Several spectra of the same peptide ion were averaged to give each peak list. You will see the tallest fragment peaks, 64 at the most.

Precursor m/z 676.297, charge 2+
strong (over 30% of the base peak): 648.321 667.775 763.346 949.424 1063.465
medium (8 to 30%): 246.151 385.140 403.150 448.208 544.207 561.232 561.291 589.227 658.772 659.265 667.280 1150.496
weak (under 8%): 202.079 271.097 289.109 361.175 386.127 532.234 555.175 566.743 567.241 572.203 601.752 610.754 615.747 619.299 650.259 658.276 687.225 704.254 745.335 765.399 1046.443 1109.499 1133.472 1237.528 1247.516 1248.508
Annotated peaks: 202.079 (b2); 246.151 (y2); 271.097 (b3-H2O); 289.109 (b3); 361.175 (y3); 385.140 (b4-H2O); 386.127 (b4-NH3); 403.150 (b4); 448.208 (y4); 532.234 (y9^2); 561.232 (a5); 561.291 (y5); 566.743 (y10-H2O^2); 567.241 (y10-NH3^2); 572.203 (b5-NH3); 589.227 (b5); 610.754 (y11-NH3^2); 648.321 (y6); 667.280 (prec-H2O^2); 667.775 (prec-NH3^2); 687.225 (b6-NH3); 704.254 (b6); 745.335 (y7-H2O); 763.346 (y7); 949.424 (y8); 1046.443 (y9-NH3); 1063.465 (y9); 1133.472 (y10-NH3); 1150.496 (y10); 1237.528 (y11)
Sequence: NSSNWDSLSDAR
ID confidence: high, 99%
Monoisotopic mass: 1350.5800 Da | Order not fixed by the main ion series: A11-R12

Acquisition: Species sampled: Zea mays. The method of fragmentation was CID.